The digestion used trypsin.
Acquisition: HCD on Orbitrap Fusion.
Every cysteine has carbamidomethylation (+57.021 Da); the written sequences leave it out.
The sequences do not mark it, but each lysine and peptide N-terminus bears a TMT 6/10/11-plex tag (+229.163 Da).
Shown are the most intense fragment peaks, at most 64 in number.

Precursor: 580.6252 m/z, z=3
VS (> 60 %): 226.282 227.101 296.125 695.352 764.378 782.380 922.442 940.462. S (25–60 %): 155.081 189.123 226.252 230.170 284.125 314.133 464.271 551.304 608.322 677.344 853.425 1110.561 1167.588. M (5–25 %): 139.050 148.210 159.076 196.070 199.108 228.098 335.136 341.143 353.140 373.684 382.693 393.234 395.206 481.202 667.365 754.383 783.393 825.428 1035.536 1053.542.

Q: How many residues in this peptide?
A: Length: 17 residues.

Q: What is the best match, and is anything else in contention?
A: YASGSSASLGGPESAVA (confidence 99%)

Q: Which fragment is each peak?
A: 189.12: y2 +VA; 393.23: b1 +Y; 464.27: b2 +A; 551.30: b3 +S; 608.32: b4 +G; 695.35: b5 +S; 782.38: b6 +S; 853.43: b7 +A; 940.46: b8 +S; 1053.54: b9 +L; 1110.56: b10 +G; 1167.59: b11 +G; 677.34: b5-H2O; 764.38: b6-H2O; 922.44: b8-H2O; 1035.54: b9-H2O; 667.37: a5; 825.43: a7; 155.08: int. GP; 159.08: int. AS; 199.11: int. PE-CO; 227.10: int. PE; 284.13: int. GPE; 296.13: int. PES-H2O; 314.13: int. PES; 341.14: int. GGPE; 230.17: cleaved tag

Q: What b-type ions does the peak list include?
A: b1, b2, b3, b4, b5, b6, b7, b8, b9, b10 and b11.

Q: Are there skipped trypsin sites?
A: None.

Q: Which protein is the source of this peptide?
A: Plectin (PLEC, Q15149), residues 4668 to 4684.